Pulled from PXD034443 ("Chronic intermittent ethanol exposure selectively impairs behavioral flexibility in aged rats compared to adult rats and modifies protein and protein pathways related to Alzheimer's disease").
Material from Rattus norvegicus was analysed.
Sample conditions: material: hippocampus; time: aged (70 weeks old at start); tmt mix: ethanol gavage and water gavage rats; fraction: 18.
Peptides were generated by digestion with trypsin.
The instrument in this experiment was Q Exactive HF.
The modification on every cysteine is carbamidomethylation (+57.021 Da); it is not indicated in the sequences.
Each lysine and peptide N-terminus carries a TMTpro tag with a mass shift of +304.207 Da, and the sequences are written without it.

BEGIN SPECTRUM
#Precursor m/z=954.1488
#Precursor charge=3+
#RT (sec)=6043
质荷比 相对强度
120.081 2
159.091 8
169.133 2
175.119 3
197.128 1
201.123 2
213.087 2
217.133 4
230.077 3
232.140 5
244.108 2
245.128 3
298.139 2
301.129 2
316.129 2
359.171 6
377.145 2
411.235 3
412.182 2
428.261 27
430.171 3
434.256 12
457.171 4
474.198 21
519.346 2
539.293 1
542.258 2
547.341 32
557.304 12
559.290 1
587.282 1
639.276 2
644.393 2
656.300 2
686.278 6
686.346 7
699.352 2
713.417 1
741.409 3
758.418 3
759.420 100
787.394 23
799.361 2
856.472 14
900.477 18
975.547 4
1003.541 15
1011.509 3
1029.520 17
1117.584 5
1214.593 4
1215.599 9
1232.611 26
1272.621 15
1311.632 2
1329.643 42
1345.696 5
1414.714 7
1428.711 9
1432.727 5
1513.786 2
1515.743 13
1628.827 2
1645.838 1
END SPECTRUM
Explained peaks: 175.12 (y1 +R), 232.14 (y2 +G), 428.26 (y4 +PV), 557.30 (y5 +E), 686.35 (y6 +E), 787.39 (y7 +T), 900.48 (y8 +I), 1029.52 (y9 +E), 1215.60 (y10 +W), 1272.62 (y11 +G), 1329.64 (y12 +G), 1428.71 (y13 +V), 1515.74 (y14 +S), 1628.83 (y15 +L), 434.26 (b1 +E), 547.34 (b2 +L), 644.39 (b3 +P), 759.42 (b4 +D), 856.47 (b5 +P), 1003.54 (b6 +F), 1117.58 (b7 +N), 1232.61 (b8 +D), 1345.70 (b9 +L), 1432.73 (b10 +S), 1645.84 (b13 +VGG), 411.24 (y4-NH3), 539.29 (y5-H2O), 1011.51 (y9-H2O), 1311.63 (y12-H2O), 741.41 (b4-H2O), 1214.59 (b8-H2O), 1414.71 (b10-H2O), 1513.79 (b11-H2O), 519.35 (a2), 975.55 (a6), 169.13 (internal PV-CO), 197.13 (internal PV), 201.12 (internal LS), 213.09 (internal PD), 217.13 (internal PF-CO), 230.08 (internal ND), 244.11 (internal GW), 245.13 (internal PF), 301.13 (internal GGW), 316.13 (internal WE), 359.17 (internal PFN), 377.15 (internal FND), 430.17 (internal GGWE), 474.20 (internal DPFN), 587.28 (internal PFNDL), 686.28 (internal PDPFND), 120.08 (Imm-F), 159.09 (Imm-W)
First choice: ELPDPFNDLSVGGWEITEEPVGR
Match confidence: 99%
Modifications: only the fixed ones
Bond coverage: 21 of 22
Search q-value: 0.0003
Species: Rattus norvegicus